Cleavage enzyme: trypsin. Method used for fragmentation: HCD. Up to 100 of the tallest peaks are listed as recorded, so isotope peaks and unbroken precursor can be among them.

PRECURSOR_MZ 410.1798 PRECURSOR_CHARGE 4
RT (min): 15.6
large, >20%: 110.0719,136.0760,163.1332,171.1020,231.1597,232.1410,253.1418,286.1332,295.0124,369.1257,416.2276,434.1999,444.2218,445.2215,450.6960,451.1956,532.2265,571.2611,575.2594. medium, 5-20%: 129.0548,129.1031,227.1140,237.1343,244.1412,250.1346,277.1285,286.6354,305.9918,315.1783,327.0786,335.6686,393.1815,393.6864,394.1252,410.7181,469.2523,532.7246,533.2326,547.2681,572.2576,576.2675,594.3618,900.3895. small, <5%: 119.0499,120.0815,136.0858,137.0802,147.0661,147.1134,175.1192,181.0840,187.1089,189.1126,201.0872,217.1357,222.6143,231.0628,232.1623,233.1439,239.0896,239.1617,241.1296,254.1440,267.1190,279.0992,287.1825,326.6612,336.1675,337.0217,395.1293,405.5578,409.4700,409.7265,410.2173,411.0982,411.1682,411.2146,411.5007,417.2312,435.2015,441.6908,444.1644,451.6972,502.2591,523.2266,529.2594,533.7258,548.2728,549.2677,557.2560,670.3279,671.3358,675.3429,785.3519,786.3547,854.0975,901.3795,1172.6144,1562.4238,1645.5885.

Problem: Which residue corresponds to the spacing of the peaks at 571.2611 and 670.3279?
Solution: Peak-to-peak difference 99.0668; matches valine (V), residue mass 99.0684.

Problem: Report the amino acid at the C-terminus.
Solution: That is arginine (R).

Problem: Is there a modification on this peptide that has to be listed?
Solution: The answer is no.

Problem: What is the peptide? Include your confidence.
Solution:
1. SRAEMYDDVHSDGR (confidence 99%)

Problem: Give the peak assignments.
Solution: 444.2218 b4, 136.0760 imm Y, 450.6960 y8++, 232.1410 y2, 571.2611 y5, 434.1999 y4, 532.2265 y9++, 575.2594 b5, 416.2276 a4, 286.1332 y5++, 451.1956 y8++ 13C, 445.2215 b4 13C, 110.0719 imm H, 393.1815 y7++, 394.1252 internal YDD, 335.6686 y6++, 532.7246 y9++ 13C, 244.1412 b2, 227.1140 b2-NH3, 576.2675 b5 13C, 315.1783 b3, 547.2681 a5, 286.6354 y5++ 13C, 900.3895 y8, 237.1343 internal VH, 277.1285 y5-H2O++, 393.6864 y7++ 13C, 435.2015 y4 13C, 670.3279 y6, 557.2560 b5-H2O, 451.6972 y8++ 13C2, 175.1192 y1, 417.2312 a4 13C, 523.2266 y9-H2O++, 137.0802 imm Y 13C, 279.0992 internal YD, 336.1675 y6++ 13C, 201.0872 internal AE, 395.1293 internal YDD 13C, 441.6908 y8-H2O++, 233.1439 y2 13C, 785.3519 y7, 671.3358 y6 13C, 786.3547 y7 13C, 548.2728 a5 13C, 287.1825 a3, 326.6612 y6-H2O++, 231.0628 internal DD, 222.6143 b4++

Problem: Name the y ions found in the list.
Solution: y1, y2, y4, y5, y6, y7, y8 and y9.

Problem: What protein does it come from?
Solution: SURP and G-patch domain-containing protein 2 (SUGP2, Q8IX01), residues 49 to 62.

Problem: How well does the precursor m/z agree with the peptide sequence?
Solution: theoretical_mz=410.1798; error=+0.1 ppm.

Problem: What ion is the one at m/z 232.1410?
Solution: Ion: y2. m/z: 232.1410. Corresponds to the last 2 residues (GR), charge 1+.